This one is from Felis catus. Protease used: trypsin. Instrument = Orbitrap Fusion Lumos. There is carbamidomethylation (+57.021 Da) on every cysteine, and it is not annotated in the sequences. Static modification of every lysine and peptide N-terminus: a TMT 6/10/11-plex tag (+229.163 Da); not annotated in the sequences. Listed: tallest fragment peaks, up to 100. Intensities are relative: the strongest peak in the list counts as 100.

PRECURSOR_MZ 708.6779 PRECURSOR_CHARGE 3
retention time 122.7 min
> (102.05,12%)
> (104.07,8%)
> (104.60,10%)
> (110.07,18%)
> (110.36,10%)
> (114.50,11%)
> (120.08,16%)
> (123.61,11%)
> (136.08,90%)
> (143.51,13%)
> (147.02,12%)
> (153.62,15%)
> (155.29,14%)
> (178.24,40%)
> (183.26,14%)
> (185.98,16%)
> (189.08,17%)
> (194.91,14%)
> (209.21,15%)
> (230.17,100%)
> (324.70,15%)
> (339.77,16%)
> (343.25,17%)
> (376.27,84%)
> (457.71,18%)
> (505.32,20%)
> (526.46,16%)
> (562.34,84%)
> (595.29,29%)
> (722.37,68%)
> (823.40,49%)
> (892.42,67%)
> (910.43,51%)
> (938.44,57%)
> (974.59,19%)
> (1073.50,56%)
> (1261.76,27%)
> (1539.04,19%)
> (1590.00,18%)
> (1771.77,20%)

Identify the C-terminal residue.
K = lysine.

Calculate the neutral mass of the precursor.
The neutral mass is 2123.012 Da, from (m/z − 1.00728) × 3.

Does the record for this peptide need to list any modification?
No reportable modification.

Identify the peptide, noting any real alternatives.
YDSIDSYLSECGEK
P(correct): 0.99
Alternatives: none in contention

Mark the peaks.
imm(E) (102.05); imm(Y) (136.08); intact tag (230.17); y1 (376.27); y2 (505.32); y3 (562.34); b3 (595.29); y4 (722.37); b5 (823.40); b6-H2O (892.42); b6 (910.43); y6 (938.44); b7 (1073.50)